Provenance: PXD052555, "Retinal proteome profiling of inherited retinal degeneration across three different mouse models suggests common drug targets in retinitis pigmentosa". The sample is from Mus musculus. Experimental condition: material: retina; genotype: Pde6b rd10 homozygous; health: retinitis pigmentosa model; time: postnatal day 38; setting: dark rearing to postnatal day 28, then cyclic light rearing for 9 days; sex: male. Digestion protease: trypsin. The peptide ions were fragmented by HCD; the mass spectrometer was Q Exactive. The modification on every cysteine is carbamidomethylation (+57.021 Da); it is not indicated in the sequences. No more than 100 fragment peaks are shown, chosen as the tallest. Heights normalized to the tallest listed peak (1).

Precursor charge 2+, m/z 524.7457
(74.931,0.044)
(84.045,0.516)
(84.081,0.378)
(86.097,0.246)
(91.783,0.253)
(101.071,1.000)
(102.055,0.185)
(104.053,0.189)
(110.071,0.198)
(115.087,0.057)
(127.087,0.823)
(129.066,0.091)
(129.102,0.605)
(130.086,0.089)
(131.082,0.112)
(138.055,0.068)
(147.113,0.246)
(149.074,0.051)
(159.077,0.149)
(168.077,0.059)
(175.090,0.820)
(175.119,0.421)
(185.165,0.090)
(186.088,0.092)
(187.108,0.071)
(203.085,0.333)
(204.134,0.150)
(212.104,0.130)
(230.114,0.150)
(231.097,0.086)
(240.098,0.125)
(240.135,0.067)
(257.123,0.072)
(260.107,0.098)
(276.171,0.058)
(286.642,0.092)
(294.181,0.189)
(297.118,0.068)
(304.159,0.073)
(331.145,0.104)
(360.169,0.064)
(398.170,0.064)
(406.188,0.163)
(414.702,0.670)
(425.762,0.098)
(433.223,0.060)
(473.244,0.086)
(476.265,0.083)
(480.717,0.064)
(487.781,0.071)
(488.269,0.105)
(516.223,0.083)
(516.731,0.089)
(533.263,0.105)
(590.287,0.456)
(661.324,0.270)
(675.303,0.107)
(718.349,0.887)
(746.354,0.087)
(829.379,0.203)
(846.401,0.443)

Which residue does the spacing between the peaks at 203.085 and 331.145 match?
A difference of 128.060 is observed; it matches glutamine (Q), residue mass 128.059.

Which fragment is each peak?
175.119 y1
304.159 y2
533.263 y4
590.287 y5
661.324 y6
718.349 y7
846.401 y8
203.085 b2
331.145 b3
516.223 b6
286.642 y5-H2O(2+)
829.379 y8-NH3
414.702 y8-H2O(2+)
480.717 y9-NH3(2+)
175.090 a2
129.066 GA internal
131.082 GT-CO internal
159.077 GT internal
186.088 QG internal
212.104 TQ-H2O internal
230.114 TQ internal
257.123 QGA internal
260.107 MQ internal
84.045 Imm-E-H2O
101.071 Imm-Q
102.055 Imm-E
104.053 Imm-M

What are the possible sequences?
AMQGAGTQER
Confidence: 0.99
Lower-ranked matches: none

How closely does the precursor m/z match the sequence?
From the calculated m/z, 524.7456, an error of +0.1 ppm follows.